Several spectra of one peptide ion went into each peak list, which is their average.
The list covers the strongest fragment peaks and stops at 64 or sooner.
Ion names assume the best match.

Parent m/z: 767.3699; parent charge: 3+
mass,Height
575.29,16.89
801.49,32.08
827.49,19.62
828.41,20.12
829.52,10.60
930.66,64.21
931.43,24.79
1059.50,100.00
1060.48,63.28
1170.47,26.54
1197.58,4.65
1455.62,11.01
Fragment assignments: y14 2+ 801.49; b8-H2O 827.49; b15 2+ or b8-NH3 828.41; y17 2+ 930.66; y10 1059.50; y10 isotope 1060.48; y11-NH3 1170.47; y13 1455.62
Best hit: QALQGVTFHMQPGEMAFLTGH 0.90
Modified residues: none; Formula: C102H154N28O29S2; Bonds covered: 4 of 20; Order not shown by the fragments: Q1-Q4, G5-T7, H9-Q11, P12-H21

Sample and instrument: This sample is of Escherichia coli origin. Fragmentation was carried out by HCD. Fragment masses are of low resolution, good to about 0.5 m/z.